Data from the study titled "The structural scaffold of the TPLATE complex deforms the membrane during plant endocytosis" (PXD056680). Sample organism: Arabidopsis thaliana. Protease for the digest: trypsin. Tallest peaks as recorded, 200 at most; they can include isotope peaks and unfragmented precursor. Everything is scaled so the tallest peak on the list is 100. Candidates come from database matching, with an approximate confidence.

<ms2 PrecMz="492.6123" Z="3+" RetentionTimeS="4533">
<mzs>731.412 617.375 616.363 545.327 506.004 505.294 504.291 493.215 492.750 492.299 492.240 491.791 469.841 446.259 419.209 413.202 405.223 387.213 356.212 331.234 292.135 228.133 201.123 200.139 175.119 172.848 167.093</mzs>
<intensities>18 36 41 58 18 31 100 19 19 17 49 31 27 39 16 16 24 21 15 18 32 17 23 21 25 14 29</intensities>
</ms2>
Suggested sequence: H(+57.02)PIVINEAVDLAK (0.50) or (+57.02)-HPIVINEAVDLAK (0.20) or another sequence or form (0.30)
Neutral mass: 1474.815 Da
Interpreted peaks (first sequence): y3 = 331.234; y4 = 446.259; y5 = 545.327; y6 = 616.363; b3 = 405.223; b4 = 504.291; b5 = 617.375; b6 = 731.412; y2-H2O = 200.139; y2-NH3 = 201.123; b3-H2O = 387.213; a1 = 167.093; internal-IN = 228.133; b4 isotope = 505.294